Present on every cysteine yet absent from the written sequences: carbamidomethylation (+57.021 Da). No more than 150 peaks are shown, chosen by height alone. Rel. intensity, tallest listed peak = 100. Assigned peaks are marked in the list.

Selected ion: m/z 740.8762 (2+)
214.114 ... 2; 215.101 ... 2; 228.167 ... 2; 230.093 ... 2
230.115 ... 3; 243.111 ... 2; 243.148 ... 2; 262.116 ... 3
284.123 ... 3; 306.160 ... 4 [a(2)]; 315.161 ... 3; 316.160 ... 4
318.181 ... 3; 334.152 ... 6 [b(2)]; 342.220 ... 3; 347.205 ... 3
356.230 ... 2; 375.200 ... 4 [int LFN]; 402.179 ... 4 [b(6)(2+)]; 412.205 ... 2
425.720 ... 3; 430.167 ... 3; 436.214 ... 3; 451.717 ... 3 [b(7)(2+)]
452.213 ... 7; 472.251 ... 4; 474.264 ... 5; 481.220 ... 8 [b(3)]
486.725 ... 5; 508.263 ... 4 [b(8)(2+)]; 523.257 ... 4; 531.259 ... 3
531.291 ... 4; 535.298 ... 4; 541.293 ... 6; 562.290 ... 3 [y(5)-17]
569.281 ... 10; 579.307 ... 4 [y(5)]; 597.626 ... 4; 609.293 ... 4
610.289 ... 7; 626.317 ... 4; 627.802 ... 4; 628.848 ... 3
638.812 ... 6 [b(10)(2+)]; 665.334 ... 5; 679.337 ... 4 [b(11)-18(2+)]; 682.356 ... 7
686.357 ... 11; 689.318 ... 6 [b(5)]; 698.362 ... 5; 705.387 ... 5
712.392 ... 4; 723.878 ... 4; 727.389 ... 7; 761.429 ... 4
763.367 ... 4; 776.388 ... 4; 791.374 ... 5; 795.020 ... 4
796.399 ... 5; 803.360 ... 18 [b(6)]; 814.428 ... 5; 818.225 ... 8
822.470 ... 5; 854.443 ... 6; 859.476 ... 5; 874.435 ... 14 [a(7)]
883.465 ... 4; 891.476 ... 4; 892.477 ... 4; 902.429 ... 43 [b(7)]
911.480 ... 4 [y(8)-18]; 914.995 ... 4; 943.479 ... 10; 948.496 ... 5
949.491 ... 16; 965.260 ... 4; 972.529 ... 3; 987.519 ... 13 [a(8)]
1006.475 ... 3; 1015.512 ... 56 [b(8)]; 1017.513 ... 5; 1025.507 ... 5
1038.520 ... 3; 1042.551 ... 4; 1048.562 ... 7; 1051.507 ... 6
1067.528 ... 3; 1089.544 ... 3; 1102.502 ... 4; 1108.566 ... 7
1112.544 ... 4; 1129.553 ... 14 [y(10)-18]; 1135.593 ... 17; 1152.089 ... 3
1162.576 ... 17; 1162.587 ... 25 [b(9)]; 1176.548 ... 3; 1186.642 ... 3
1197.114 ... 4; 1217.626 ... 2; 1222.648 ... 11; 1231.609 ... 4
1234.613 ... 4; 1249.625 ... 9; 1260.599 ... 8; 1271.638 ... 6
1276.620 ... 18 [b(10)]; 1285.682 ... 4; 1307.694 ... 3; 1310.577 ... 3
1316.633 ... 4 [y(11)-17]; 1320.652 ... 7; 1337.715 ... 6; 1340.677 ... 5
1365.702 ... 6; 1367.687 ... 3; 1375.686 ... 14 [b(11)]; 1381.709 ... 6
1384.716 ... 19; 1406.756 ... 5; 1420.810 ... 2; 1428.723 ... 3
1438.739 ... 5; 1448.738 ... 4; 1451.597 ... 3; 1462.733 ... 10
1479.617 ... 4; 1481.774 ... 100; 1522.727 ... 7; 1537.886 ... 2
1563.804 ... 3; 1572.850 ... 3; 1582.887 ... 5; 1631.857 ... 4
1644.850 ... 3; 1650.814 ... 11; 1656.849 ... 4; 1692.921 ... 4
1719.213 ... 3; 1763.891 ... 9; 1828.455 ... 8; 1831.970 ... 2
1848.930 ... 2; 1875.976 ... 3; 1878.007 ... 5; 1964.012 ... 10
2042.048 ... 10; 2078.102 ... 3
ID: FWFAHNVLFNVS (99%)
Chemical formula: C74H97N17O16 | Calculated monoisotopic mass: 1479.7299 Da | Precursor mass error: +5.3 ppm | Bond coverage: 9 of 11 | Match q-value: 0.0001 | Organism: Mus musculus | Specificity: one end was not made by the enzyme | Stretches of unproven order: F1-W2, A4-H5

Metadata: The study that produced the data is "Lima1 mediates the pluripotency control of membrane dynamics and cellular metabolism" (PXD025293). Sample: Mus musculus. The sample: treatment: proximity-dependent biotinylation of Lima1 interactors; extract: anti-biotin antibody enrichment of biotinylated peptides. Peptides were generated by digestion with trypsin. The data come from timsTOF Pro. The software merged each recognised isotope cluster into one peak at charge 1.